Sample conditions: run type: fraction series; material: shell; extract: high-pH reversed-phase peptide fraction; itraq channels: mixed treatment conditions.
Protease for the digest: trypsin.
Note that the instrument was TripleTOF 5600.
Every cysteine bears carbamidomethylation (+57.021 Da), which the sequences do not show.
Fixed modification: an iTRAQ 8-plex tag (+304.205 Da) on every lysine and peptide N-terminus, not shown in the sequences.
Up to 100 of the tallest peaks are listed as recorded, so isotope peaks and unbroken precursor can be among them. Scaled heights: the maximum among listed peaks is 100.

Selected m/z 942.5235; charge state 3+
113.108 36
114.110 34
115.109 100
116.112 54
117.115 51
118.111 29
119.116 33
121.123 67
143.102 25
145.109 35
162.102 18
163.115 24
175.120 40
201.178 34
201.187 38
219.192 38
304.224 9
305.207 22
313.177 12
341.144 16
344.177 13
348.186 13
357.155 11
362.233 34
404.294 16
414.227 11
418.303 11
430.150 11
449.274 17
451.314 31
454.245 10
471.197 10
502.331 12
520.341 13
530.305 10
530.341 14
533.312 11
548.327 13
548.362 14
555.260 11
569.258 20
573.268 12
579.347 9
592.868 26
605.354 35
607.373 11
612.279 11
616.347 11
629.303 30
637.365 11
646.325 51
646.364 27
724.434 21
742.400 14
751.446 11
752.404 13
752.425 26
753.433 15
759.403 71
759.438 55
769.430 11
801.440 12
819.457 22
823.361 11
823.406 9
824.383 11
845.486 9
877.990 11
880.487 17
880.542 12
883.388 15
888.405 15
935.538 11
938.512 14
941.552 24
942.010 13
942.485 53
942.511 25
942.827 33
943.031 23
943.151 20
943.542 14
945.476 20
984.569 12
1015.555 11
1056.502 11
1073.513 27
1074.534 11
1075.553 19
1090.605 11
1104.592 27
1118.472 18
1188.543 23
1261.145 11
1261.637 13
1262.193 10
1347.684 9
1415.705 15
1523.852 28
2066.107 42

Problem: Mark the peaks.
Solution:
y1+: 175.120
y5+: 646.325
y6+: 759.403
y8+: 945.476
y10+: 1188.543
y12+: 1415.705
b1+: 362.233
b2+: 449.274
b3+: 548.327
b4+: 605.354
b5+: 752.425
b6++: 592.868
b15++: 1090.605
y2-NH3+: 344.177
y5-NH3+: 629.303
y6-NH3+: 742.400
y9-NH3+: 1056.502
a3+: 520.341
precursor+++: 942.511
int PEN: 341.144
int PENLD: 569.258
reporter: 113.108
reporter: 114.110
reporter: 115.109
reporter: 116.112
reporter: 117.115
reporter: 118.111
reporter: 119.116
reporter: 121.123
b5+ isotope: 753.433

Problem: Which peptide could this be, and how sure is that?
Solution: GSVGFKPENLDQADIPSTWR
Assignment confidence: confident, 99%